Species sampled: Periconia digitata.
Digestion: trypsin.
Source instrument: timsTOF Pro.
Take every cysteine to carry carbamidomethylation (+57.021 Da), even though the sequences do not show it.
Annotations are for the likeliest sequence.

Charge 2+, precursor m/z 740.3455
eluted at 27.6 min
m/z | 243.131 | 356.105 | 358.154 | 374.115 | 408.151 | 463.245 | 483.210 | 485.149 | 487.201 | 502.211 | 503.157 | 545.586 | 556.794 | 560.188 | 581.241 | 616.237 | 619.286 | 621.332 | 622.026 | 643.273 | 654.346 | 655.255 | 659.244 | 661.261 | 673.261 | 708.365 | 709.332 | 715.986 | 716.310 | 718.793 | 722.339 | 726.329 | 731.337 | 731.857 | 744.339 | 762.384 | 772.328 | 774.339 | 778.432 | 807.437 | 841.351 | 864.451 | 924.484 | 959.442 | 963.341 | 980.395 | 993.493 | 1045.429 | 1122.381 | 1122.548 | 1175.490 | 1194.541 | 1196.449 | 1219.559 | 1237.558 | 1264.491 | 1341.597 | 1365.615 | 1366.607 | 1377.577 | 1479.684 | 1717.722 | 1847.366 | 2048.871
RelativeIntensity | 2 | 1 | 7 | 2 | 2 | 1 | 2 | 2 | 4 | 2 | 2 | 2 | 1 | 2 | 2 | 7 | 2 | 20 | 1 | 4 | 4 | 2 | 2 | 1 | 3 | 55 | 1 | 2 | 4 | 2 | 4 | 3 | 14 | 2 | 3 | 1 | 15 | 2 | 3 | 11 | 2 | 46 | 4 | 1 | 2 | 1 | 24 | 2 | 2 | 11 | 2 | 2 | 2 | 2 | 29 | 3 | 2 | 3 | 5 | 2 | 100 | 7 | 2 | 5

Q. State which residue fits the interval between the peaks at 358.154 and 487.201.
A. A residue mass of 129.043, that of glutamate (E), matches the observed gap of 129.047.

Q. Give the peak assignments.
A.
621.332: y5
708.365: y6 +S
807.437: y7 +V
864.451: y8 +G
993.493: y9 +E
1122.548: y10 +E
1237.558: y11 +D
619.286: y11++
1366.607: y12 +E
243.131: b2 +IE
358.154: b3 +D
487.201: b4 +E
616.237: b5 +E
673.261: b6 +G
772.328: b7 +V
1045.429: b10 +SGE
1219.559: y11-H2O
655.255: b6-H2O
841.351: b8-H2O
744.339: a7
731.337: precursor-H2O++
1479.684: precursor
356.105: int. EDE-H2O
374.115: int. EDE
503.157: int. EDEE

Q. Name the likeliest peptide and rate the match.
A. IEDEEGVSGEFLR, 99%